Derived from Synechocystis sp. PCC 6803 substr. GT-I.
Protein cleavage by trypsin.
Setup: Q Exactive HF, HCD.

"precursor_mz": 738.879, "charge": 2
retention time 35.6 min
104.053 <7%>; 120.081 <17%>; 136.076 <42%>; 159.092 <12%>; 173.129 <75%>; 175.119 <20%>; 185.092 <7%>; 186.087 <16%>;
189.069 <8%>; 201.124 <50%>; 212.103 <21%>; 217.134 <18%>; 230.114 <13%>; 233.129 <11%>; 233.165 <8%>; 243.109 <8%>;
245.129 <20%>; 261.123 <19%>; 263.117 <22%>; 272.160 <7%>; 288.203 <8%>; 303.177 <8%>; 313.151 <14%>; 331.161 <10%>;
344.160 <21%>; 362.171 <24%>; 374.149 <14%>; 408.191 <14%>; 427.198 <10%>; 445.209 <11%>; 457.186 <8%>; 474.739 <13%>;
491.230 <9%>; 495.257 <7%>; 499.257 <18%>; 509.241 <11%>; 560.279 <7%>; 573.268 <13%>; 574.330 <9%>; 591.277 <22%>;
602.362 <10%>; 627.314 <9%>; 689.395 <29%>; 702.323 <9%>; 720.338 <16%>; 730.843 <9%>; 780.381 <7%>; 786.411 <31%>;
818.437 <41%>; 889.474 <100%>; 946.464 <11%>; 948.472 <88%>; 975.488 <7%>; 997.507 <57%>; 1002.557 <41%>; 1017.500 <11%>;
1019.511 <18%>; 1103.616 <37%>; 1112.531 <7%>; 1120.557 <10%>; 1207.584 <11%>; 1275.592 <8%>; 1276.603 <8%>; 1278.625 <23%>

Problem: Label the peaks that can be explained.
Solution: 175.119 [y1], 288.203 [y2], 602.362 [y5], 689.395 [y6], 818.437 [y7], 889.474 [y8], 1002.557 [y9], 1103.616 [y10], 189.069 [b2], 374.149 [b4], 457.186 [b5-H2O], 243.109 [internal-GGQ], 104.053 [immonium M]

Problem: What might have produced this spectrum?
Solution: MGGQTLAESSQVLR [99%]
Looks chimeric with: TVASTAPAFC(cam)QGIR [z=2] - 201.124 [b2], 272.160 [b3], 780.381 [y6], 948.472 [y8], 1019.511 [y9], 1120.557 [y10], 1207.584 [y11], 1278.625 [y12]